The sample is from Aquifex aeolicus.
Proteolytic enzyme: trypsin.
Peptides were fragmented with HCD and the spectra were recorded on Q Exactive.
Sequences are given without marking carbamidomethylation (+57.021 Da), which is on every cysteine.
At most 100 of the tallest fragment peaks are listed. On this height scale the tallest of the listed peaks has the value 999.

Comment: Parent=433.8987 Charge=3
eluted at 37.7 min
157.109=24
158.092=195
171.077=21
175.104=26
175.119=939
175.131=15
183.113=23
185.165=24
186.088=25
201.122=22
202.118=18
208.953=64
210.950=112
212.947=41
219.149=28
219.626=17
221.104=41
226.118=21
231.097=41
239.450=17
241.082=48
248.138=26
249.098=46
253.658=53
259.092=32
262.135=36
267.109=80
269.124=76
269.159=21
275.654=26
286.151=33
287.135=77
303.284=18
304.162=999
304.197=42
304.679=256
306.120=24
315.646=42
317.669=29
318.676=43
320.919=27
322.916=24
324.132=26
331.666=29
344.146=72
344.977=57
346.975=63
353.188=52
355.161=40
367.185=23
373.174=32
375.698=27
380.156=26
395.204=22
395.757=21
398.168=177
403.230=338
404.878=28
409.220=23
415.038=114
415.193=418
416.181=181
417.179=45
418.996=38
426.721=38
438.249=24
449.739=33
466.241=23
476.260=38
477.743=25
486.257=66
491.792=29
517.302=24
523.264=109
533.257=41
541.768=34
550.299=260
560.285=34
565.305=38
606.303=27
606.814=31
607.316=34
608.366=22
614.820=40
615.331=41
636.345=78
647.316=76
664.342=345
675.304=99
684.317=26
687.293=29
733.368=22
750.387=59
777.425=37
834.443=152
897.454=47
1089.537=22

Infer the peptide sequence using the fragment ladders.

The precursor ion at m/z 433.8987 carries charge 3+, so its neutral mass is 1298.674 Da.

Take water plus a proton (19.018) as the start and read the y series from the C-terminus:
y1 175.119: +156.101 = R
y2 304.162: +129.043 = E
y3 403.230: +99.068 = V
y4 550.299: +147.069 = F
y5 664.342: +114.043 = N
y6 777.425: +113.083 = L/I
y7 834.443: +57.018 = G
Between the last y ion and the whole peptide (MH+): 465.24 = a gap that this step does not resolve

b ions in order from the N-terminus, measured from a proton (1.007):
b? 466.241: +465.234 = a gap that this step does not resolve
b? 523.264: +57.023 = G
b? 636.345: +113.081 = L/I
b? 750.387: +114.042 = N
b? 897.454: +147.067 = F
From the last b ion to the whole peptide (MH+, less water): 384.22 = a gap that this step does not resolve

Partial sequence: <gap 465.234>GLNFVER. Leu and Ile weigh the same, so both are written L.

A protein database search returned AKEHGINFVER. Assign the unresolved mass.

Gap 465.234 -> AKEH (465.234)
Total: 1298.673 Da calculated, 1298.674 Da from the precursor.

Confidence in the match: secure, 99%
Ions assigned:
157.109	y(1)-H2O
158.092	y(1)-NH3
175.119	y(1)
183.113	b(2)-NH3
202.118	y(3)++
249.098	internal EH-H2O
262.135	b(5)++
267.109	internal EH
275.654	y(4)++
286.151	y(2)-H2O
287.135	y(2)-NH3
304.162	y(2)
306.120	internal EHG-H2O
318.676	b(6)++
324.132	internal EHG
367.185	b(7)-NH3++
375.698	b(7)++
395.204	internal KEH
403.230	y(3)
438.249	a(4)
466.241	b(4)
477.743	y(8)-NH3++
486.257	y(8)++
523.264	b(5)
541.768	y(9)-H2O++
550.299	y(4)
614.820	y(10)++
636.345	b(6)
647.316	y(5)-NH3
664.342	y(5)
733.368	b(7)-NH3
750.387	b(7)
777.425	y(6)
834.443	y(7)
897.454	b(8)